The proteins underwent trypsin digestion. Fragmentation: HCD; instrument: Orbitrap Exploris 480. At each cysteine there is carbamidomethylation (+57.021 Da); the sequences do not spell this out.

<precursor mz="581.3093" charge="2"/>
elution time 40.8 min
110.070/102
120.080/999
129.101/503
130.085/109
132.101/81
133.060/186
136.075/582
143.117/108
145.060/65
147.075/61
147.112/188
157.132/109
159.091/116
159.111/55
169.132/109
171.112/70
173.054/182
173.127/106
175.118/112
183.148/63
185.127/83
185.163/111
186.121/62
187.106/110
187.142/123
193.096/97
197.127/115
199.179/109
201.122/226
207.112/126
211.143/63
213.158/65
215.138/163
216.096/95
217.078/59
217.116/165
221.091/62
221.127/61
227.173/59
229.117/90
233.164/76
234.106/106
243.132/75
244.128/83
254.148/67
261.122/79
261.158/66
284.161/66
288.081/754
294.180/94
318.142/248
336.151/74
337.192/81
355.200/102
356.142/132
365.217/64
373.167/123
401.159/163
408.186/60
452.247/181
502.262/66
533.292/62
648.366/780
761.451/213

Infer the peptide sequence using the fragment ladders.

The precursor sits at m/z 581.3093 with charge 2+, so the neutral mass is 1160.604 Da.

y ions, from the C-terminus, starting at water plus a proton (19.018):
y1 147.112: +128.094 = K
y2 294.180: +147.068 = F
y3 365.217: +71.037 = A
y4 452.247: +87.030 = S
y6 648.366: +196.119 = a gap, perhaps P + V
y7 761.451: +113.085 = L/I
From the last y ion to the whole peptide (MH+): 400.16 = an unassigned stretch

b ladder, starting at 1.007 for a proton, read from the N-terminus:
b2 173.054: +172.047 = a gap, perhaps D + G
b3 288.081: +115.027 = D
b4 401.159: +113.078 = L/I

These singly charged ions give only part of the sequence: [172.047 Da]DLL[196.119 Da]SAFK. Read L as L or I.

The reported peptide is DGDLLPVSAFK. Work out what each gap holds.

DG weighs 172.048, for the gap of 172.047.
PV weighs 196.121, for the gap of 196.119.
Calculated mass 1160.608 Da; observed 1160.604 Da.

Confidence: confident, 99%
Peak labels:
imm F	120.080
y1-H2O	129.101
y1-NH3	130.085
a2	145.060
y1	147.112
b2	173.054
b3	288.081
y2	294.180
y3	365.217
a4	373.167
b4	401.159
y4	452.247
internal-PVSAF	502.262
y6	648.366
y7	761.451